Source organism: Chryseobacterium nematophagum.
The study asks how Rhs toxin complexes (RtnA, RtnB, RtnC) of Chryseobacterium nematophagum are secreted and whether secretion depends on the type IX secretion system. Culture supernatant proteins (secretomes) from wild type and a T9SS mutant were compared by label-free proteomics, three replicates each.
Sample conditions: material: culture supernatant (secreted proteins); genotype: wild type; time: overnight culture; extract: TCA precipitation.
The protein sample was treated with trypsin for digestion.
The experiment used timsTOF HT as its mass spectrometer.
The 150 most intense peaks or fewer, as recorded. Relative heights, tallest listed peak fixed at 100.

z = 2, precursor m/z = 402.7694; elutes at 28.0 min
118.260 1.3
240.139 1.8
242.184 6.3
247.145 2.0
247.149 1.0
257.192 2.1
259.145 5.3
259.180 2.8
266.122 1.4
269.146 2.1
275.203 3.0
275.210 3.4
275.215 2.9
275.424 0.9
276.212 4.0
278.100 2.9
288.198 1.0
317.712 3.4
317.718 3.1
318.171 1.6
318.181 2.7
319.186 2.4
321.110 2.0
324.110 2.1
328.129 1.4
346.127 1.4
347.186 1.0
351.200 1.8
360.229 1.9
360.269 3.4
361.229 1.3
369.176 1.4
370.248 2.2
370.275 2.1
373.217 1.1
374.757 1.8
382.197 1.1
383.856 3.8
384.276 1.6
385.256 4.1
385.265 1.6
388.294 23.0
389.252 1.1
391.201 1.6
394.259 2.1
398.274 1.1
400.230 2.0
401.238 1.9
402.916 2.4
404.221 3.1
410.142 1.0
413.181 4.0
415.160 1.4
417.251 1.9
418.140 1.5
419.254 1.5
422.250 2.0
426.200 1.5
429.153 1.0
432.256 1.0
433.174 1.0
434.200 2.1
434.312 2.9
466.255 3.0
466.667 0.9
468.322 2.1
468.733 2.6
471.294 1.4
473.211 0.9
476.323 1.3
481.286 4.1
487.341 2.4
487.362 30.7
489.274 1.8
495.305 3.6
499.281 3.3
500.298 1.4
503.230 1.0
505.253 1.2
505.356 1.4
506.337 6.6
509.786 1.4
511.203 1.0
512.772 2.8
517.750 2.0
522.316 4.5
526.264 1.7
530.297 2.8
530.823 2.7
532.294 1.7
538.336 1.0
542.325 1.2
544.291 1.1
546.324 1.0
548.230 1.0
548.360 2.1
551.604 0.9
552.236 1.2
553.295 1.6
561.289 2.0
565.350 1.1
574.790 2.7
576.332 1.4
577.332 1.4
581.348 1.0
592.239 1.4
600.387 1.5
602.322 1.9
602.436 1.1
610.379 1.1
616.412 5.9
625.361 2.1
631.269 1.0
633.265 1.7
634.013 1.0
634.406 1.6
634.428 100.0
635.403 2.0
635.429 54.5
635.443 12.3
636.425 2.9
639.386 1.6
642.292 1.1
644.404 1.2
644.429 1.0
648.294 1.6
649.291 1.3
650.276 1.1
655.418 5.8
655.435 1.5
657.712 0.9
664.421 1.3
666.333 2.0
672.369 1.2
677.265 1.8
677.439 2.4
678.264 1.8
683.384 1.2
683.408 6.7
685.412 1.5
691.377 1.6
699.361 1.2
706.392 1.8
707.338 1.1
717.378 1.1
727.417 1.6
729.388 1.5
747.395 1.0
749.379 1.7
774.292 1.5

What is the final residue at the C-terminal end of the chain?
Lysine, symbol K.

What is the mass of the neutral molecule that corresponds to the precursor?
803.524 Da = 2 × (m/z − 1.00728).

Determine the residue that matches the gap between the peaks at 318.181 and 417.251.
The peaks are 99.070 apart, matching valine (V) with residue mass 99.068.

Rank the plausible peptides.
GIFVIKK
Est. probability: 90%

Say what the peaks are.
634.43 (y5); 635.43 (y5 M+1); 487.36 (y4); 388.29 (y3); 275.21 (y2); 317.72 (y5^2); 318.18 (b3); 394.26 (prec-NH3^2); 247.15 (internal-FV); 417.25 (b4); 360.23 (internal-IFV)

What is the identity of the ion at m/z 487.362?
The ion y4 accounts for m/z 487.362: the last 4 residues (VIKK), charge 1+.

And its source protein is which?
Teneurin-like YD-shell domain-containing protein (D1632_10710, A0A3M7LBY0), residues 464 to 470.

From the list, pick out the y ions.
y2, y3, y4 and y5.

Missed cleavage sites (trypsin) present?
Missed cleavage count: 1; located after K6.